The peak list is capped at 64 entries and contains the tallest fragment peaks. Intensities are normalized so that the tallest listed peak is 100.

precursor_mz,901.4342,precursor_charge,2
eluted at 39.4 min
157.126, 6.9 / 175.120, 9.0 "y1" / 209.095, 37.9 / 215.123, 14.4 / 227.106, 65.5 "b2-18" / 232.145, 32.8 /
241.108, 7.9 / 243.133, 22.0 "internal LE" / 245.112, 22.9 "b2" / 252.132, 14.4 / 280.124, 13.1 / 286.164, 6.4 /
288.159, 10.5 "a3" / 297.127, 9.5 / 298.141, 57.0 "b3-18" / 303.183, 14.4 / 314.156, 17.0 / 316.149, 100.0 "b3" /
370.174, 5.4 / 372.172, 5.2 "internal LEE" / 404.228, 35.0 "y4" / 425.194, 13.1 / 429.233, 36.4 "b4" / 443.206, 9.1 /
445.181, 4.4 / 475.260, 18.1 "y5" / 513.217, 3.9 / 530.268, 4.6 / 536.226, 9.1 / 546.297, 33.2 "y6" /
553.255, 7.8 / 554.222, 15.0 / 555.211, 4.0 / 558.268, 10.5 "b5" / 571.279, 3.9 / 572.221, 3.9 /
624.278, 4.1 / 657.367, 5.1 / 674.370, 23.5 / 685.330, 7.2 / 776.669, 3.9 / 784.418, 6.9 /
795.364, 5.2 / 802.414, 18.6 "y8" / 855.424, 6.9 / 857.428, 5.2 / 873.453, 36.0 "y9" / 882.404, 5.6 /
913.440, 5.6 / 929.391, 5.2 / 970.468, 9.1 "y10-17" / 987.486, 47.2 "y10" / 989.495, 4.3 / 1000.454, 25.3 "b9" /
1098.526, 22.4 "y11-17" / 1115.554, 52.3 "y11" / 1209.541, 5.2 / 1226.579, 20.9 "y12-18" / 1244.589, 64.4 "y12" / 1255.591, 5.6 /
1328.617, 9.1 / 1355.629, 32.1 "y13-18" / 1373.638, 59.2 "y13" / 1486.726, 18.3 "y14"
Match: [Acetyl]-TTALEEQNAQQAATAGR (very high)
Modified residues: acetylation on the N-terminus
Elemental formula: C72H120N24O30
Monoisotopic mass: 1800.8602 Da
Mass error: -3.5 ppm
Explained intensity: 69%
Bond coverage: 12 of 16
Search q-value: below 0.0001
Measured neutral mass: 1800.854 Da
Order taken from the database: T1-T2, T14-G16

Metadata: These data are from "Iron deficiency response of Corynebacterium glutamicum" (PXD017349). Material from Corynebacterium glutamicum ATCC 13032 was analysed. Cells disrupted by bead beating; soluble proteins digested in solution with trypsin; ultrafiltered through a 10 kDa filter; nanoLC-MS/MS shotgun (DDA) and SWATH-MS on a TripleTOF 6600. The sample: strain: ATCC 13032; genotype: wild type; material: cells; medium: glucose minimal medium; time: late exponential phase; treatment: regular iron; dose: 36 µM iron. Protease: trypsin. The data come from TripleTOF 6600.